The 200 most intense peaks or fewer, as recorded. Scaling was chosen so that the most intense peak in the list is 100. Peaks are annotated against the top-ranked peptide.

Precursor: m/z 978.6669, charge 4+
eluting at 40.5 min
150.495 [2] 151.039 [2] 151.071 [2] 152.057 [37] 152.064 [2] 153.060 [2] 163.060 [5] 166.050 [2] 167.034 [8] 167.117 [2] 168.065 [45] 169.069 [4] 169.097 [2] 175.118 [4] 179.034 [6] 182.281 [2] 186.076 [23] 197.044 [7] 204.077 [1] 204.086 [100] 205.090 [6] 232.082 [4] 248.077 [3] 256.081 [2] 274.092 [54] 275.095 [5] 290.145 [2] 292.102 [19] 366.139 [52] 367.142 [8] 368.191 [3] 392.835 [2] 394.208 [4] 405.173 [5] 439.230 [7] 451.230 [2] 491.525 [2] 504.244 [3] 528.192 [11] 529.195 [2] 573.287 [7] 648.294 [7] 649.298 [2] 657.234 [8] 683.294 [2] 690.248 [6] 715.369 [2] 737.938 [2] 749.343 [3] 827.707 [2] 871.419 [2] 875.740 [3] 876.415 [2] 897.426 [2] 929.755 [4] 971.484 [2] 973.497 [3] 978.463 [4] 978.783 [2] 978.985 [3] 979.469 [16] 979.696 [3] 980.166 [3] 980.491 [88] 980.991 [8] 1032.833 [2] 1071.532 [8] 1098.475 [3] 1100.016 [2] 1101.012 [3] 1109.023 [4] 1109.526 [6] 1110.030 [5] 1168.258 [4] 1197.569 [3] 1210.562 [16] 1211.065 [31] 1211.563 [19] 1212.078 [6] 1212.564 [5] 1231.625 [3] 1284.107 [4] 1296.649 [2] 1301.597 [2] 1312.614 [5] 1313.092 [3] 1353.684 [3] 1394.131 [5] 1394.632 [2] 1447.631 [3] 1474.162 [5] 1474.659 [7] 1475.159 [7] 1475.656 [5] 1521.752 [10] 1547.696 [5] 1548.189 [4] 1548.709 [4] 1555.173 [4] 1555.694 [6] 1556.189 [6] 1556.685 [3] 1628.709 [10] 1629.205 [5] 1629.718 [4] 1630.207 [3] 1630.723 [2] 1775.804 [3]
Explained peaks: y1+ +R 175.118 | y2+ +D 290.145 | y3+ +D 405.173 | y4+ +V 504.244 | y6+ +GS 648.294 | y7+ +T 749.343 | b11+ 973.497 | y14-NH3+ 1555.694 | y16-NH3++ 871.419 | HexNAc-2H2O oxonium 168.065 | HexNAc-H2O oxonium 186.076 | HexNAc oxonium 204.086 | NeuAc-H2O oxonium 274.092 | NeuAc oxonium 292.102 | HexHexNAc oxonium 366.139 | Hex2HexNAc oxonium 528.192 | HexHexNAcNeuAc oxonium 657.234 | Y0++ 1109.023 | Y1++ 1210.562 | Y4++ 1474.162 | Y5++ 1555.173 | HexNAc-2H2O oxonium isotope 169.069 | HexNAc oxonium isotope 205.090 | NeuAc-H2O oxonium isotope 275.095 | HexHexNAc oxonium isotope 367.142 | Hex2HexNAc oxonium isotope 529.195 | y6+ isotope 649.298 | Y0++ isotope 1109.526 | Y0++ 2nd isotope 1110.030 | Y1++ isotope 1211.065 | Y1++ 2nd isotope 1211.563 | Y4++ isotope 1474.659 | Y4++ 2nd isotope 1475.159 | Y4++ 3rd isotope 1475.656 | y14-NH3+ isotope 1556.685
Possible peptides:
1. SLGSGGSVSQLFSNFTGSVDDR with an N-glycan of about 1695 Da, composition not settled - 90%

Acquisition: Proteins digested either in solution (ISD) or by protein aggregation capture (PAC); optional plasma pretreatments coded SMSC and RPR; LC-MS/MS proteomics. Digestion was done with trypsin. The method of fragmentation was HCD.